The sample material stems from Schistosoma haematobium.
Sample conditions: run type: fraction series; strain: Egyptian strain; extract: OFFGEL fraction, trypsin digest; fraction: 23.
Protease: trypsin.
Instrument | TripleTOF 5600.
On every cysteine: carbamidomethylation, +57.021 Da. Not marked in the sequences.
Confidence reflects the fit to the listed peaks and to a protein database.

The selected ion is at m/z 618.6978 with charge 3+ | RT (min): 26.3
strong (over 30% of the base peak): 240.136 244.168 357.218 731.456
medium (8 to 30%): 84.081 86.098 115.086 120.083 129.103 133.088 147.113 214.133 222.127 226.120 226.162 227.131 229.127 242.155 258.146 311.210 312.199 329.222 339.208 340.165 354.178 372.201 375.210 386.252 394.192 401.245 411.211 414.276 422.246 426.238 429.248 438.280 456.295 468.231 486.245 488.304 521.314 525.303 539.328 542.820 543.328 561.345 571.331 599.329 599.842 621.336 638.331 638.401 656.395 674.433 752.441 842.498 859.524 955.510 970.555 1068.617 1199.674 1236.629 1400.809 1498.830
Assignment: VGTVVSIGGPQQGIFGIPK - high
PTMs: none
Theoretical neutral mass: 1853.0411 Da
Intensity explained: 69%
Bonds covered: 14 of 18
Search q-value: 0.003
Neutral mass: 1853.072 Da
Interpreted peaks: [(84.081, "immonium K-NH3"), (86.098, "immonium L/I"), (120.083, "immonium F"), (129.103, "a2"), (147.113, "y1"), (226.120, "internal-PQ"), (226.162, "y2-H2O"), (240.136, "b3-H2O"), (244.168, "y2"), (258.146, "b3"), (329.222, "a4"), (339.208, "b4-H2O"), (340.165, "internal-GGPQ"), (354.178, "internal-PQQ"), (357.218, "b4"), (375.210, "internal-GIFG"), (411.211, "internal-GPQQ"), (414.276, "y4"), (438.280, "b5-H2O"), (456.295, "b5"), (525.303, "b6-H2O"), (542.820, "y10++"), (543.328, "b6"), (561.345, "y5"), (571.331, "y11++"), (599.842, "y12++"), (638.401, "b7-H2O"), (656.395, "b7"), (674.433, "y6"), (731.456, "y7"), (752.441, "b9-H2O"), (842.498, "y8-NH3"), (859.524, "y8"), (970.555, "y9-NH3")]